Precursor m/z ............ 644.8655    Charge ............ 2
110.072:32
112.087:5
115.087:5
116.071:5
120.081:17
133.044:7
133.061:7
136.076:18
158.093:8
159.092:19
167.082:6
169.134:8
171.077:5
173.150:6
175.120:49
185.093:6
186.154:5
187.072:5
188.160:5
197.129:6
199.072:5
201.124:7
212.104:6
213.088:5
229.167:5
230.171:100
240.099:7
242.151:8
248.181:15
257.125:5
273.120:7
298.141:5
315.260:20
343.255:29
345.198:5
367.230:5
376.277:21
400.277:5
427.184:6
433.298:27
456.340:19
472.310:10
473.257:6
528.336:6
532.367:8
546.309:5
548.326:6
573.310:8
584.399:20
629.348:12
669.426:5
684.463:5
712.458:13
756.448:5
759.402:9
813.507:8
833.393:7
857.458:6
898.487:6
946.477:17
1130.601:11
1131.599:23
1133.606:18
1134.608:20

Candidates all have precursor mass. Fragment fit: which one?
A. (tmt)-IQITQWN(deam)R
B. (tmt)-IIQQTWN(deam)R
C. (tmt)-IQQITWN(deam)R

Option B: (tmt)-IIQQTWN(deam)R. Matched ions (b and y): 5 for A, 8 for B and 5 for C.

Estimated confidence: very high, 99%
Annotated peaks: 112.087 -> R-NH3 immonium, 158.093 -> y1-NH3, 159.092 -> W immonium, 175.120 -> y1, 230.171 -> whole tag, 273.120 -> y2-NH3, 315.260 -> a1, 343.255 -> b1, 456.340 -> b2, 584.399 -> b3, 684.463 -> a4, 712.458 -> b4, 813.507 -> b5, 833.393 -> y6, 946.477 -> y7